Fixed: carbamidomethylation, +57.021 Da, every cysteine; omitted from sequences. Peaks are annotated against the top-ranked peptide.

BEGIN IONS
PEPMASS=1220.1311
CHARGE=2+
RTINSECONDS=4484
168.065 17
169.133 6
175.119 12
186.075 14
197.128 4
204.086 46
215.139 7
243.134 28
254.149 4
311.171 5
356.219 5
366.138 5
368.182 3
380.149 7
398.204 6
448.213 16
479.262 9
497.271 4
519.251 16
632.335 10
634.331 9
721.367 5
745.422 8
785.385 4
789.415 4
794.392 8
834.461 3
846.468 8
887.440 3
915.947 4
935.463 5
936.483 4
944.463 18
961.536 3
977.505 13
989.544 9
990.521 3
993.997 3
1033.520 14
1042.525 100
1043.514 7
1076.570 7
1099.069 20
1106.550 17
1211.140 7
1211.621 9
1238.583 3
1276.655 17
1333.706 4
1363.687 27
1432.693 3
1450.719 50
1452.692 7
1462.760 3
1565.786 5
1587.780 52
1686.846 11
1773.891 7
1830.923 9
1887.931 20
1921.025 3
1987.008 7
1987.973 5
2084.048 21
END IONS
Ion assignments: y1 at 175.119, y4 at 448.213, y5 at 519.251, y6 at 632.335, y7 at 745.422, y8 at 846.468, y9 at 977.505, y10 at 1106.550, y12 at 1276.655, y13 at 1363.687, y14 at 1450.719, y15 at 1587.780, y15^2 at 794.392, y16 at 1686.846, y17 at 1773.891, y17^2 at 887.440, y18 at 1830.923, y18^2 at 915.947, y19 at 1887.931, y19^2 at 944.463, y20 at 1987.008, y20^2 at 993.997, y21 at 2084.048, y21^2 at 1042.525, y22^2 at 1099.069, b2 at 243.134, b3 at 356.219, b10 at 989.544, b11 at 1076.570, b14 at 1333.706, b15 at 1462.760, b19 at 1921.025, y14-H2O at 1432.693, y15-H2O^2 at 785.385, y19-H2O^2 at 935.463, y21-H2O^2 at 1033.520, b9-H2O at 834.461, a2 at 215.139, prec-H2O^2 at 1211.140, prec-NH3^2 at 1211.621, PV-CO internal at 169.133, PV internal at 197.128, PVG internal at 254.149, PVGG internal at 311.171, PVGGS internal at 398.204, PVGGSV internal at 497.271
Assignment: LEIPVGGSVHSSGIEMTLLAGSER
Probability: 99%
Next best: none in contention
PTMs: none
Formula: C104H175N29O36S
Precursor error: +0.1 ppm
Matched intensity: 80%
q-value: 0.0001
Source protein: Vitellogenin domain-containing protein (DPMN_192633, A0A9D4BFA6)
Position in protein: 932-955
Species: Dreissena polymorpha
Observed mass: 2438.248 Da
Residues whose order the peaks leave open: L1-E2, G13-I14, G21-E23

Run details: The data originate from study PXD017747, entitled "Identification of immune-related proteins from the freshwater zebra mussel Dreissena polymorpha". The sample was sourced from Dreissena polymorpha. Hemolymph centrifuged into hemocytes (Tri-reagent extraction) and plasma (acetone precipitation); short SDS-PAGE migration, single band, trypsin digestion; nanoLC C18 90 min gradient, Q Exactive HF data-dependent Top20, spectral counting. The digesting enzyme was trypsin. Acquisition was done on Q Exactive HF.